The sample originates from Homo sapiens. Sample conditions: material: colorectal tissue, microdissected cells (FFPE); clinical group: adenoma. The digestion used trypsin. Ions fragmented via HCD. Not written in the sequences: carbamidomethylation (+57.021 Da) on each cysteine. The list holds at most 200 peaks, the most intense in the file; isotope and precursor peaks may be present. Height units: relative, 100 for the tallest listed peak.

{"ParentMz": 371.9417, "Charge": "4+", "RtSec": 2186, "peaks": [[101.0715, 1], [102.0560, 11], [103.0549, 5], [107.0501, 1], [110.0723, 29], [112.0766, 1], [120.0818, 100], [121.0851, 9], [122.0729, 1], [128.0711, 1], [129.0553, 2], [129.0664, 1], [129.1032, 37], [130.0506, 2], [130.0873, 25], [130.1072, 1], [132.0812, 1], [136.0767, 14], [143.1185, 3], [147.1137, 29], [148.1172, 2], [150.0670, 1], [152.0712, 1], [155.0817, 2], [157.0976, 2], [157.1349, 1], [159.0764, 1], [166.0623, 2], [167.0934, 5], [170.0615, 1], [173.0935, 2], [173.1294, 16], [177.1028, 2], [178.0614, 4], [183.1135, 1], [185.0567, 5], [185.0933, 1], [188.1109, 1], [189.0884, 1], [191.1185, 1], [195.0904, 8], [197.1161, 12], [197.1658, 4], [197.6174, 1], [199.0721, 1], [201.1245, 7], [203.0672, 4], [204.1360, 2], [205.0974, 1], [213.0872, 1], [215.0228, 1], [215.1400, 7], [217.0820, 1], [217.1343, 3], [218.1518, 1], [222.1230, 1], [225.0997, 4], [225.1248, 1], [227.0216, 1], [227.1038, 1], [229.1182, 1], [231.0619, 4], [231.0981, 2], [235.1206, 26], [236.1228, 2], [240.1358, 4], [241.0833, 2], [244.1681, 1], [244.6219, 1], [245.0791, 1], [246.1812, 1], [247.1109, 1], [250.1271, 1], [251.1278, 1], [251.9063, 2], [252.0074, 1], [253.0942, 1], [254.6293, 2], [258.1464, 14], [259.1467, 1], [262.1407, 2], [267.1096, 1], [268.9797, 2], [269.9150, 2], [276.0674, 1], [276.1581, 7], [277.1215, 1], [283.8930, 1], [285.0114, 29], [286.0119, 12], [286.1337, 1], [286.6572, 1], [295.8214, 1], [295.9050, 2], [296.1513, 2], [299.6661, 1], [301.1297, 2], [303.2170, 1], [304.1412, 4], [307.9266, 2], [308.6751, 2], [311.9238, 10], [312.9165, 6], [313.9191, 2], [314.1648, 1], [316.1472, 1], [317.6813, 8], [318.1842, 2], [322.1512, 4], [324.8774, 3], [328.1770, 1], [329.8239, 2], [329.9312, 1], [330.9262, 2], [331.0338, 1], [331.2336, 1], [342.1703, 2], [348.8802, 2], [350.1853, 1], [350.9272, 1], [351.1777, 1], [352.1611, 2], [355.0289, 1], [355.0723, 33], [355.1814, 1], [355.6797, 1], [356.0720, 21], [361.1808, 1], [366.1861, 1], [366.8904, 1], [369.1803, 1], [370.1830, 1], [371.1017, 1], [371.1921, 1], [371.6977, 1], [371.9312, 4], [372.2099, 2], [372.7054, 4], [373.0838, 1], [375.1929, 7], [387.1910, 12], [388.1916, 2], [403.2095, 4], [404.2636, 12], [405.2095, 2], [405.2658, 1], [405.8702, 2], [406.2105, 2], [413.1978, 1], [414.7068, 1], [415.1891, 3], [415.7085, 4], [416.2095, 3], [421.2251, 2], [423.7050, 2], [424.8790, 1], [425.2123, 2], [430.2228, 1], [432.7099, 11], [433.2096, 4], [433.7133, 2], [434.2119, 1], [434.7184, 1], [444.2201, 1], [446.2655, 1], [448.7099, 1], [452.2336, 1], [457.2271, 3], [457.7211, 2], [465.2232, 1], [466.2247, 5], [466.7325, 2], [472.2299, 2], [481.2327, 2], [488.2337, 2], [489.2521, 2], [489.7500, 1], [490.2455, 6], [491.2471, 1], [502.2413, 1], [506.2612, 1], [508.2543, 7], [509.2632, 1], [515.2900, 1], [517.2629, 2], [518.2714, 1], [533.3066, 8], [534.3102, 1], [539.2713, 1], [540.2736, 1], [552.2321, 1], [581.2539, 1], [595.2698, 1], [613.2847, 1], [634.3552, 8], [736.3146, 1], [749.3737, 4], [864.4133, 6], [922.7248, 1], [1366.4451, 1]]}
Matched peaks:
147.1137,y1
303.2170,y2
404.2636,y3
533.3066,y4
634.3552,y5
317.6813,y5^2+
749.3737,y6
375.1929,y6^2+
864.4133,y7
432.7099,y7^2+
489.2521,y8^2+
235.1206,b2
322.1512,b3
421.2251,b4
508.2543,b5
254.6293,b5^2+
129.1032,y1-H2O
130.0873,y1-NH3
515.2900,y4-H2O
308.6751,y5-H2O^2+
366.1861,y6-H2O^2+
423.7050,y7-H2O^2+
304.1412,b3-H2O
403.2095,b4-H2O
490.2455,b5-H2O
102.0560,immonium E
110.0723,immonium H
130.1072,y1-H2O iso1
148.1172,y1 iso1
236.1228,b2 iso1
318.1842,y5^2+ iso1
405.2658,y3 iso1
433.2096,y7^2+ iso1
433.7133,y7^2+ iso2
434.2119,y7^2+ iso3
489.7500,y8^2+ iso1
491.2471,b5-H2O iso1
534.3102,y4 iso1
Suggested sequence: PHSVSLN[Deamidated]DTETRK
How sure: firm, 99%
Other contenders: none in contention
Modifications: deamidation on N7; Theoretical neutral mass: 1483.7267 Da; Share of listed intensity explained: 33%; From protein: Vesicle-associated membrane protein-associated protein A (VAPA, Q9P0L0); Location: 162-174; Measured neutral mass: 1483.738 Da; Order not fixed by the main ion series: P1-H2